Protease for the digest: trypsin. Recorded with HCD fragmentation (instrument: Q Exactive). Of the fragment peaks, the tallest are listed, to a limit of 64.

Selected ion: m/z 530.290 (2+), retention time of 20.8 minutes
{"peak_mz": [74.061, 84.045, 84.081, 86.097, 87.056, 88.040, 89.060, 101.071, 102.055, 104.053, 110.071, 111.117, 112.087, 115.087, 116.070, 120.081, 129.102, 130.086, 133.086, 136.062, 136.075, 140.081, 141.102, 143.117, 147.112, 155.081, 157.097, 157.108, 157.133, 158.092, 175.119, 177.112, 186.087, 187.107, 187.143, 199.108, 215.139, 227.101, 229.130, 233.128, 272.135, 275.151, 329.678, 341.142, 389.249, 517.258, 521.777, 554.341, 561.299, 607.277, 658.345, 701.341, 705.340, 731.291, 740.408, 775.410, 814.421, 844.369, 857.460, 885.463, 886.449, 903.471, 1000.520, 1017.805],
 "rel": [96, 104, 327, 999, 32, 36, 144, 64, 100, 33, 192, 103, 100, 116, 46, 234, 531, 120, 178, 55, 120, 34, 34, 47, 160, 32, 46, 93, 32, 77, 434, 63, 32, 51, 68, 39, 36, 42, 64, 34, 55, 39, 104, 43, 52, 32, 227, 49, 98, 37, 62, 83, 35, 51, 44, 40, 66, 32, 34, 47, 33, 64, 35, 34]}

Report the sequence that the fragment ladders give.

Precursor record: m/z 530.290 | charge 2+ | neutral mass 1058.565 Da.

Series: y; read from: C-terminus; start: water plus a proton (19.018):
y1 175.119: +156.101 = R
y? 740.408: +565.289 = an unread stretch
y? 903.471: +163.063 = Y
Remaining mass between the last y ion and MH+: 156.10 = R

b ladder (N-terminus first), start = proton (1.007):
b? 701.341: +700.334 = an unread stretch
b? 814.421: +113.080 = L/I
b? 885.463: +71.042 = A
MH+ less water exceeds the last b ion by 156.10, corresponding to R

Between the cleavages of b 701.341 and y 740.408, by the precursor mass: 381.17 = an unread stretch

That gives RY<381.17>LAR; these steps do not settle the rest. L stands for leucine or isoleucine, which have the same mass.

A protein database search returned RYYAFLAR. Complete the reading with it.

YAF weighs 381.169, for the gap of 381.17.
Calculated mass 1058.566 Da; observed 1058.565 Da.

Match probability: 0.98
Peak identities: {"immonium L/I": 86.097, "immonium R-NH3": 112.087, "immonium F": 120.081, "immonium Y": 136.075, "y1-H2O": 157.108, "y1-NH3": 158.092, "y1": 175.119, "y2-NH3": 229.130, "prec-NH3(2+)": 521.777, "b5": 701.341, "y6": 740.408, "b6": 814.421, "a7": 857.460, "b7": 885.463, "y7-NH3": 886.449, "y7": 903.471}